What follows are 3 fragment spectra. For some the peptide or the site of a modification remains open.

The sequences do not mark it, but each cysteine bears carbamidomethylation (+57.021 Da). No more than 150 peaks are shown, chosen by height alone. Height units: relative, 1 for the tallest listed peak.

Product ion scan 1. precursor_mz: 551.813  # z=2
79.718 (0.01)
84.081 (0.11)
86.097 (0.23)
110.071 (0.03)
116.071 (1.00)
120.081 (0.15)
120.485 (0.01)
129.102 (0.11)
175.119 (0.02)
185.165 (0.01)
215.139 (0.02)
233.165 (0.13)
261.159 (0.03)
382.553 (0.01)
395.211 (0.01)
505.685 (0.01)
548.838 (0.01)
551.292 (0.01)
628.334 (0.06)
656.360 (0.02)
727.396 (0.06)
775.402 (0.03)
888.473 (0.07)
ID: FLAGKEELVP [very low, 35%]
Measured neutral mass: 1101.611 Da
Peak identities:
116.071: y1+
86.097: L/I immonium
120.081: F immonium
233.165: a2+
84.081: K-NH3 immonium
888.473: b8+
628.334: b6-H2O+
261.159: b2+
775.402: b7+
215.139: y2+

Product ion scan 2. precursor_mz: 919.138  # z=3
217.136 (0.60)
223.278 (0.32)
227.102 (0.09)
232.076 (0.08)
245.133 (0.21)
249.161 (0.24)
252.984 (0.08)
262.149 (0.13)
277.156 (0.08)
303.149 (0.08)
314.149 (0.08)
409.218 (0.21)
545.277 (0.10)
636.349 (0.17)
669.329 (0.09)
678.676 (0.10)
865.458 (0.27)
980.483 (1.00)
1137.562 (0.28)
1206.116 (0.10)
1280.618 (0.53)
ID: unassigned
Measured neutral mass: 2754.392 Da

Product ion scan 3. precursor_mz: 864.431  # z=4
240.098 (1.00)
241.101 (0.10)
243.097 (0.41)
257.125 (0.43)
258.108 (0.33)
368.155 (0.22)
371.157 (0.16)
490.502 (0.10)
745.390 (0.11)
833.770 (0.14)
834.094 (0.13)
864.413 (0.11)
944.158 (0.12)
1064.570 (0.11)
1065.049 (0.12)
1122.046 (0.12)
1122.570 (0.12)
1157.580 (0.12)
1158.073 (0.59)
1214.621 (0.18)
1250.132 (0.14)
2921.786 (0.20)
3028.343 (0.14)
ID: no peptide assigned
Measured neutral mass: 3453.695 Da

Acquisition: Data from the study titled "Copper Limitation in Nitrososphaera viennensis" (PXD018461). Biological source: Nitrososphaera viennensis EN76. The digestion used trypsin. The instrument in this experiment was Q Exactive Plus. Peaks come from MaxQuant's processed lists, in which most multiply charged fragments are given as 1+.